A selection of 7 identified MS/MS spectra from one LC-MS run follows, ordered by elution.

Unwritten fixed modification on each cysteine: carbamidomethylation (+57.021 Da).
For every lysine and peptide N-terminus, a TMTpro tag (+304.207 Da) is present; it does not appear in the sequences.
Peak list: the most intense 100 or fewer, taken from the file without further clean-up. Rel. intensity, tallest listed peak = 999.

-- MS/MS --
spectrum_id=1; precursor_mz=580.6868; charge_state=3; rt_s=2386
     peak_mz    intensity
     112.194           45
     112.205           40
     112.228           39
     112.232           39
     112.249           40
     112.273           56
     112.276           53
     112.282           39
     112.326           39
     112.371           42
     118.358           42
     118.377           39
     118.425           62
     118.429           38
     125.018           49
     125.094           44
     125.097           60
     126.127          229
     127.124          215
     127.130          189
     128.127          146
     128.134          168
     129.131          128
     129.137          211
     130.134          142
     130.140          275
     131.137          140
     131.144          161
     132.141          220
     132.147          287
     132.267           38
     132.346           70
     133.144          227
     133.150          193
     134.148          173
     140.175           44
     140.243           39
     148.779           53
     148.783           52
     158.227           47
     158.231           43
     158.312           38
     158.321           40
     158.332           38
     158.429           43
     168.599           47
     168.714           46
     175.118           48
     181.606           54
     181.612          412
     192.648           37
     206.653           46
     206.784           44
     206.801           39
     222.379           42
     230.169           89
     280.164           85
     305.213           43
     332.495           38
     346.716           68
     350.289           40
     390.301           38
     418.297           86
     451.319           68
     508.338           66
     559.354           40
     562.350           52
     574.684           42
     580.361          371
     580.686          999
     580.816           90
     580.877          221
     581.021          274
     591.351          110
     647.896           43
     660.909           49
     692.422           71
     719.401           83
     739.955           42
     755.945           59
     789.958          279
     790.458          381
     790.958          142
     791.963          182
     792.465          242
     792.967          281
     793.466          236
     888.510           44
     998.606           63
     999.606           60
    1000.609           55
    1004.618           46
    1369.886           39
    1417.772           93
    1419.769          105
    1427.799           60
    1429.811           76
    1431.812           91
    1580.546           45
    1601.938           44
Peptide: DKLSELLASR (very likely)
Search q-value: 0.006
Order not fixed by the main ion series: L3-E5, L7-A8
Annotation: 126.127: reporter, 127.124: reporter, 127.130: reporter, 128.127: reporter, 128.134: reporter, 129.131: reporter, 129.137: reporter, 130.134: reporter, 130.140: reporter, 131.137: reporter, 131.144: reporter, 132.141: reporter, 132.147: reporter, 133.144: reporter, 133.150: reporter, 134.148: reporter, 175.118: y1, 305.213: tag ion, 559.354: y5, 574.684: p-H2O+++, 580.686: p+++, 581.021: p+++ isotope, 591.351: b5++, 647.896: b6++, 660.909: y9++, 739.955: b8++, 888.510: y8

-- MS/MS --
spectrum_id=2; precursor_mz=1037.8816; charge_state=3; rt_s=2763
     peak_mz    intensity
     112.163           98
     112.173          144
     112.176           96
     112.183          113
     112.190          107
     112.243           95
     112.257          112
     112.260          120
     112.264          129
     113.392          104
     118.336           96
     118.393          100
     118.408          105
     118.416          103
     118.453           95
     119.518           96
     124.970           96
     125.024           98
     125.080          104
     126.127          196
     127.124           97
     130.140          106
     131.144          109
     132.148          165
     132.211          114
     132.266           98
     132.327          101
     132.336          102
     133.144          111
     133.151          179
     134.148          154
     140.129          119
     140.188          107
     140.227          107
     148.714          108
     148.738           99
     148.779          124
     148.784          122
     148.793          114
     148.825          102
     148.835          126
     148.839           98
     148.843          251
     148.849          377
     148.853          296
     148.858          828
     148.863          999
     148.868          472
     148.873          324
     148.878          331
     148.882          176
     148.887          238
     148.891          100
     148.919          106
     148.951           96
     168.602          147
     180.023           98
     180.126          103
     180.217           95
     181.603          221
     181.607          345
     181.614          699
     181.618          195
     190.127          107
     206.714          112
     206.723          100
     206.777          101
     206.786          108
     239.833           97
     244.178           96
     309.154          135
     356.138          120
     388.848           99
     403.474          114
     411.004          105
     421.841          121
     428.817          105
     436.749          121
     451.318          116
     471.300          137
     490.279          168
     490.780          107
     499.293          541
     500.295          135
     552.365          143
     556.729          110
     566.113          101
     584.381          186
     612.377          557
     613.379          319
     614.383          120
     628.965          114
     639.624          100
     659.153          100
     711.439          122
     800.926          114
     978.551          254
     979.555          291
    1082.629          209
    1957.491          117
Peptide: GHIPYPLPPNYSYGLCPGNGTTK (very likely)
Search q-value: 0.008
Order not fixed by the main ion series: G1-H2, P4-Y5, P6-L7, P8-C16, P17-T21
Annotation: 126.127: reporter, 127.124: reporter, 130.140: reporter, 131.144: reporter, 132.148: reporter, 133.144: reporter, 133.151: reporter, 134.148: reporter, 436.749: b5++, 451.318: y1, 471.300: a2, 499.293: b2, 500.295: b2 isotope, 552.365: y2, 584.381: a3, 612.377: b3, 613.379: b3 isotope, 614.383: b3 2nd isotope, 978.551: y7, 979.555: y7 isotope, 1082.629: b7

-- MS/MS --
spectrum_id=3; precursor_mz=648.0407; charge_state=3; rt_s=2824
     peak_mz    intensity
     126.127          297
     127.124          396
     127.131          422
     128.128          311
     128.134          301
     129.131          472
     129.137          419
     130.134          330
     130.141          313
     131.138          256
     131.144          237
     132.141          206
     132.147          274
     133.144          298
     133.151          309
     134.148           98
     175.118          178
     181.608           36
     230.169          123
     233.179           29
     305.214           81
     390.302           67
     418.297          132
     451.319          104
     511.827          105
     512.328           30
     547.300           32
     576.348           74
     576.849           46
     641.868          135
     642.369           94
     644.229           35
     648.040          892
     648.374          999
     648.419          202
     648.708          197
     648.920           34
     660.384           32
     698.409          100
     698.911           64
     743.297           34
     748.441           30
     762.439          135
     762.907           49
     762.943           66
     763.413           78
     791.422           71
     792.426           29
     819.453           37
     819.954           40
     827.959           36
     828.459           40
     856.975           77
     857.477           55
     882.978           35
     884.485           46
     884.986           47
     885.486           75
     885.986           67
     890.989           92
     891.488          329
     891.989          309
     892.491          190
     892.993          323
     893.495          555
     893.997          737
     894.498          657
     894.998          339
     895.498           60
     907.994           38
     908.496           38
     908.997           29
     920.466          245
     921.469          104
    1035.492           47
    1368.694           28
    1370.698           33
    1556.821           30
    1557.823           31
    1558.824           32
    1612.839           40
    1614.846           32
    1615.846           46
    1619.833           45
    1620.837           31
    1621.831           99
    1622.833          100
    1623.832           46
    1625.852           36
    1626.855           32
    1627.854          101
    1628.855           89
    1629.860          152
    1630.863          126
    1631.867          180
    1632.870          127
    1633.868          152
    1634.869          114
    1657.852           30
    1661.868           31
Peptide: IGKDEMLQMIR (near certain)
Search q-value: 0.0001
Order not fixed by the main ion series: G2-K3
Annotation: 126.127: reporter, 127.124: reporter, 127.131: reporter, 128.128: reporter, 128.134: reporter, 129.131: reporter, 129.137: reporter, 130.134: reporter, 130.141: reporter, 131.138: reporter, 131.144: reporter, 132.141: reporter, 132.147: reporter, 133.144: reporter, 133.151: reporter, 134.148: reporter, 175.118: y1, 305.214: tag ion, 390.302: a1, 418.297: b1, 511.827: b4++, 512.328: b4++ isotope, 547.300: y4, 576.348: b5++, 576.849: b5++ isotope, 641.868: b6++, 642.369: b6++ isotope, 648.040: p+++, 648.374: p+++ isotope, 648.708: p+++ 2nd isotope, 660.384: y5, 698.409: b7++, 698.911: b7++ isotope, 762.439: b8++, 762.907: y10++, 762.943: b8++ isotope, 763.413: y10++ isotope, 791.422: y6, 792.426: y6 isotope, 819.453: b9-NH3++, 819.954: b9-NH3++ isotope, 827.959: b9++, 828.459: b9++ isotope, 920.466: y7, 921.469: y7 isotope, 1035.492: y8

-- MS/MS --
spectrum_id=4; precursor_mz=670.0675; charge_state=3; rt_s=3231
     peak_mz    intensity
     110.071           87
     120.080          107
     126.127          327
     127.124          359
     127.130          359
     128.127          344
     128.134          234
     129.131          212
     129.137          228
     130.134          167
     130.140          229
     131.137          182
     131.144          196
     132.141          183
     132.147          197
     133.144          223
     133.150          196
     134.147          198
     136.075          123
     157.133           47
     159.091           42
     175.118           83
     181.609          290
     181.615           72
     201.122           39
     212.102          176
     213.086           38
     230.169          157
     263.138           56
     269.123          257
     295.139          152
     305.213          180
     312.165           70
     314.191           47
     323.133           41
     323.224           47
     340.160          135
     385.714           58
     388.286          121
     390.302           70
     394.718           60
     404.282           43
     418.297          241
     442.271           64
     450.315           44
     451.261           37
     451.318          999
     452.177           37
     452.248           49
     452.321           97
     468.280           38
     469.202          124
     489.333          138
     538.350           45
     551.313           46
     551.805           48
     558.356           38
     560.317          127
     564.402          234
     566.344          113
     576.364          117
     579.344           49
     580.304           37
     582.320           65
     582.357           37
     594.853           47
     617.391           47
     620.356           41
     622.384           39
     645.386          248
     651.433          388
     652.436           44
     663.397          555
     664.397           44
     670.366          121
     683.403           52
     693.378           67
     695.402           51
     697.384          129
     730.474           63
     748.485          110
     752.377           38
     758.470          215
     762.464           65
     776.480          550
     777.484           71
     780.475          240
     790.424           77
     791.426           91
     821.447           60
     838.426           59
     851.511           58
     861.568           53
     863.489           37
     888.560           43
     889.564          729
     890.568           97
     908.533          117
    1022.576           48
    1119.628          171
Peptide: LASSILPNGAESLK (near certain)
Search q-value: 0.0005
Order not fixed by the main ion series: none
Annotation: 126.127: reporter, 127.124: reporter, 127.130: reporter, 128.127: reporter, 128.134: reporter, 129.131: reporter, 129.137: reporter, 130.134: reporter, 130.140: reporter, 131.137: reporter, 131.144: reporter, 132.141: reporter, 132.147: reporter, 133.144: reporter, 133.150: reporter, 134.147: reporter, 201.122: int. SI, 212.102: int. PN, 269.123: int. PNG, 305.213: tag ion, 340.160: int. PNGA, 390.302: a1, 418.297: b1, 451.318: y1, 452.321: y1 isotope, 469.202: int. PNGAE, 489.333: b2, 551.313: y8-H2O++, 551.805: y8-NH3++, 558.356: b3-H2O, 560.317: y8++, 564.402: y2, 576.364: b3, 645.386: b4-H2O, 651.433: y3, 652.436: y3 isotope, 663.397: b4, 664.397: b4 isotope, 748.485: a5, 758.470: b5-H2O, 762.464: y4-H2O, 776.480: b5, 777.484: b5 isotope, 780.475: y4, 851.511: y5, 861.568: a6, 889.564: b6, 890.568: b6 isotope, 908.533: y6, 1022.576: y7, 1119.628: y8

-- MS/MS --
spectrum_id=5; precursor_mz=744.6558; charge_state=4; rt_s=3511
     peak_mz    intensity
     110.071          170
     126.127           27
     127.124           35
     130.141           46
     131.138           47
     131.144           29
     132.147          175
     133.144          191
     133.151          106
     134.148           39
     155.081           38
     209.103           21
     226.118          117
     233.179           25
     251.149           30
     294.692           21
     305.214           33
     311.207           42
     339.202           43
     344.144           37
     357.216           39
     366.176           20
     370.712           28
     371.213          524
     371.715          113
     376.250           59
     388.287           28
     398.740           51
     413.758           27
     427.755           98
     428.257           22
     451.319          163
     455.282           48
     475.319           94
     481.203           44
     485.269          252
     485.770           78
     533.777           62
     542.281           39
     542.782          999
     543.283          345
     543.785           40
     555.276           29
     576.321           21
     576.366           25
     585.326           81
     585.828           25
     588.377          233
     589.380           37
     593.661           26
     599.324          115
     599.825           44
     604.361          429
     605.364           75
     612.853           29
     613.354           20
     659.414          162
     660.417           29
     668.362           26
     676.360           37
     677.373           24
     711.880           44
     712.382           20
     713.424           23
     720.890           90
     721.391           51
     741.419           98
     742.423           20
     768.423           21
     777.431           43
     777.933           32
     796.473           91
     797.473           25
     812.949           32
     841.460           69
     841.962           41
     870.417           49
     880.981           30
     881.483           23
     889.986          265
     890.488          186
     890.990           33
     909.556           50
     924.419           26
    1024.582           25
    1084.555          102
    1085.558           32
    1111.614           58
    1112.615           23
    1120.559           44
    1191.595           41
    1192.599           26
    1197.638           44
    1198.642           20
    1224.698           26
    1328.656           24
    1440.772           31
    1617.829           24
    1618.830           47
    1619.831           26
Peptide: AVEHLDDLPGALSELSDLHAHK (near certain)
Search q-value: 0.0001
Order not fixed by the main ion series: none
Annotation: 110.071: imm(H), 126.127: reporter, 127.124: reporter, 130.141: reporter, 131.138: reporter, 131.144: reporter, 132.147: reporter, 133.144: reporter, 133.151: reporter, 134.148: reporter, 155.081: int. PG, 209.103: int. HA, 226.118: int. PGA, 251.149: int. HL, 294.692: y2++, 305.214: tag ion, 339.202: int. LPGA, 344.144: int. LDD, 366.176: int. VEH, 371.213: b4++, 371.715: b4++ isotope, 376.250: b1, 398.740: y4++, 427.755: b5++, 428.257: b5++ isotope, 451.319: y1, 455.282: y5++, 475.319: b2, 481.203: int. HLDD, 485.269: b6++, 485.770: b6++ isotope, 533.777: b7-H2O++, 542.782: b7++, 543.283: b7++ isotope, 543.785: b7++ 2nd isotope, 555.276: int. PGALSE, 576.366: a3, 588.377: y2, 589.380: y2 isotope, 593.661: y14+++, 599.324: b8++, 599.825: b8++ isotope, 604.361: b3, 605.364: b3 isotope, 612.853: y8++, 613.354: y8++ isotope, 659.414: y3, 660.417: y3 isotope, 668.362: y9-H2O++, 676.360: b10++, 677.373: y9++, 711.880: b11++, 712.382: b11++ isotope, 713.424: a4, 720.890: y10++, 721.391: y10++ isotope, 741.419: b4, 742.423: b4 isotope, 768.423: b12++, 777.431: y11++, 777.933: y11++ isotope, 796.473: y4, 797.473: y4 isotope, 812.949: y12++, 841.460: y13++, 841.962: y13++ isotope, 880.981: y14-H2O++, 881.483: y14-H2O++ isotope, 889.986: y14++, 890.488: y14++ isotope, 890.990: y14++ 2nd isotope, 909.556: y5, 1024.582: y6, 1084.555: b7, 1085.558: b7 isotope, 1111.614: y7, 1112.615: y7 isotope, 1197.638: b8, 1198.642: b8 isotope, 1224.698: y8, 1440.772: y10

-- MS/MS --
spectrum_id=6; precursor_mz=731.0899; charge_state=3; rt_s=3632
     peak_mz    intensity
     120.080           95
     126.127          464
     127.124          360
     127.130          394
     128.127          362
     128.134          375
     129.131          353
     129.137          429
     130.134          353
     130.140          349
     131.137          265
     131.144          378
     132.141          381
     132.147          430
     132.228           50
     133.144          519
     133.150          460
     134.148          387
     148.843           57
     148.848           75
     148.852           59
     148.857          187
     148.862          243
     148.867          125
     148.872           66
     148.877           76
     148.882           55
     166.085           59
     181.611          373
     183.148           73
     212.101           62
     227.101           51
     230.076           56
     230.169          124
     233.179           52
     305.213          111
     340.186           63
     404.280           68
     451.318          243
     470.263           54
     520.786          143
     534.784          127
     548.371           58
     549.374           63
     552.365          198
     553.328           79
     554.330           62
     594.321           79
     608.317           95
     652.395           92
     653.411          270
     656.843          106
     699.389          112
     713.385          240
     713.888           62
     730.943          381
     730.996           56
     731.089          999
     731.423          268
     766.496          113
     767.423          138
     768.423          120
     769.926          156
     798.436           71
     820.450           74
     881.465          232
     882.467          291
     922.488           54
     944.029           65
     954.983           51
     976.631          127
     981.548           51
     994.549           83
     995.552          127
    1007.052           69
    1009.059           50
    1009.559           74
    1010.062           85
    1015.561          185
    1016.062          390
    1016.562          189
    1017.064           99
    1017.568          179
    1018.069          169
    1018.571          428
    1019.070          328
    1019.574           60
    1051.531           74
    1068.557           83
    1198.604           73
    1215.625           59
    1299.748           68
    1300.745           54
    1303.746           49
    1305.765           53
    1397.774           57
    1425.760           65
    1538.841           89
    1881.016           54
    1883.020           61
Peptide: YSLRDEFPLLTTK (near certain)
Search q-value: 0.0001
Order not fixed by the main ion series: Y1-D5
Annotation: 120.080: imm(F), 126.127: reporter, 127.124: reporter, 127.130: reporter, 128.127: reporter, 128.134: reporter, 129.131: reporter, 129.137: reporter, 130.134: reporter, 130.140: reporter, 131.137: reporter, 131.144: reporter, 132.141: reporter, 132.147: reporter, 133.144: reporter, 133.150: reporter, 134.148: reporter, 305.213: tag ion, 451.318: y1, 470.263: b5++, 534.784: b6++, 552.365: y2, 608.317: b7++, 653.411: y3, 656.843: b8++, 713.385: b9++, 713.888: b9++ isotope, 731.089: p+++, 731.423: p+++ isotope, 766.496: y4, 769.926: b10++, 820.450: b11++, 922.488: b5-NH3, 976.631: y6, 1051.531: b6-NH3, 1068.557: b6, 1198.604: b7-NH3, 1215.625: b7, 1397.774: a9, 1425.760: b9, 1538.841: b10

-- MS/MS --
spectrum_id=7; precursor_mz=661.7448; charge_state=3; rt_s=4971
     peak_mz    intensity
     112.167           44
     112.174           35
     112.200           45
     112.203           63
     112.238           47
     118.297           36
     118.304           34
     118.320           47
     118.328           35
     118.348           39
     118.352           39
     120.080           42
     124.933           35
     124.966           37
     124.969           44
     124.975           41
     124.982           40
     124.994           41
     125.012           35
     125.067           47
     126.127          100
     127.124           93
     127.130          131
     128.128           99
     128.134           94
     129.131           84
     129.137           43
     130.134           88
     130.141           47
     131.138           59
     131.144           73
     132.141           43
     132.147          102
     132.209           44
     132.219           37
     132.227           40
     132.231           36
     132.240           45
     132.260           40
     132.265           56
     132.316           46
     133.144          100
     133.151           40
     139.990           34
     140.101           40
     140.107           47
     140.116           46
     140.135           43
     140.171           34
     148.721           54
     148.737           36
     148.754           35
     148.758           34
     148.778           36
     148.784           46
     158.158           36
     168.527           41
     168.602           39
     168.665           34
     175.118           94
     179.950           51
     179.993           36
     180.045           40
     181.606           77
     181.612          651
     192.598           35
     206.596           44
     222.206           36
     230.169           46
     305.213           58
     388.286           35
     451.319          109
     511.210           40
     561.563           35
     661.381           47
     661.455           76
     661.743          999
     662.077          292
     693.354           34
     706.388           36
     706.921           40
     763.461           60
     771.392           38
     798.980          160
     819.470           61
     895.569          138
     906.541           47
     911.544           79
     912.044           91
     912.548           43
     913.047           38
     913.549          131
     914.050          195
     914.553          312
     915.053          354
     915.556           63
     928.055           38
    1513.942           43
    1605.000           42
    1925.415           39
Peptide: CLQLLRPGGILAVLR (near certain)
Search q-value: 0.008
Order not fixed by the main ion series: C1-Q3, L5-R6, P7-I10, V13-L14
Annotation: 126.127: reporter, 127.124: reporter, 127.130: reporter, 128.128: reporter, 128.134: reporter, 129.131: reporter, 129.137: reporter, 130.134: reporter, 130.141: reporter, 131.138: reporter, 131.144: reporter, 132.141: reporter, 132.147: reporter, 133.144: reporter, 133.151: reporter, 175.118: y1, 305.213: tag ion, 661.743: p+++, 662.077: p+++ isotope, 706.388: b3, 706.921: b10++, 763.461: b11++, 798.980: b12++, 819.470: b4, 895.569: y9

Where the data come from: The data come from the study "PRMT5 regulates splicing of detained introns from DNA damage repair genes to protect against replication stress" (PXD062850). The biological source of the sample is Homo sapiens. Urea lysis, reduction and alkylation, chloroform-methanol precipitation, LysC/trypsin digestion, TMT labelling, basic pH reversed-phase fractionation (96 concatenated to 24, 12 analysed), LC-MS/MS on Orbitrap Eclipse. Sample details: material: Merkel cell carcinoma cells. Protease used: trypsin. Instrument: Orbitrap Eclipse (fragmentation by HCD).